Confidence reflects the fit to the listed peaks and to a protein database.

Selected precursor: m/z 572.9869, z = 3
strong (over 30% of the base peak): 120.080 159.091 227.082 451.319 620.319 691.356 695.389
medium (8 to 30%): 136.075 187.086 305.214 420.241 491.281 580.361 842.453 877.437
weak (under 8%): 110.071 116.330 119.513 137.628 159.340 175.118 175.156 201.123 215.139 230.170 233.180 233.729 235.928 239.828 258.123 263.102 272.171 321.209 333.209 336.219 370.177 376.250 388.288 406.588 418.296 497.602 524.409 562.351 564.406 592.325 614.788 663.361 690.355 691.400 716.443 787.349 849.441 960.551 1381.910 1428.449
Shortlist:
  (+304.21)-DAEAWFIEK(+304.21) [highly likely, 90%]
  (+304.21)-DAEAWFLEK(+304.21) [less likely, 5%]
Modifications: a TMTpro tag on the N-terminus and a TMTpro tag on K9
Chemical formula: C68[13C]14H123N13[15N]4O22
Error: +0.5 ppm
Explained intensity: 68%
Precursor neutral mass: 1715.939 Da
Order not shown by the fragments: F6-I7
Fragment annotation, assuming the first: 451.319 -> y1; 580.361 -> y2; 420.241 -> b1; 491.281 -> b2; 620.319 -> b3; 691.356 -> b4; 877.437 -> b5; 562.351 -> y2-H2O; 592.325 -> a3; 663.361 -> a4; 849.441 -> a5; 258.123 -> internal AW; 120.080 -> Imm-F; 159.091 -> Imm-W; 305.214 -> cleaved tag

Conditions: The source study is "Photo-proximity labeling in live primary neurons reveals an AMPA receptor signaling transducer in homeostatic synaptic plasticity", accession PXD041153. Sampled organism(s): Rattus norvegicus. The sample: material: primary neurons. The digesting enzyme was trypsin. Mass spectrometer used: Orbitrap Exploris 480. Note that fragments of known charge are reported as if singly charged.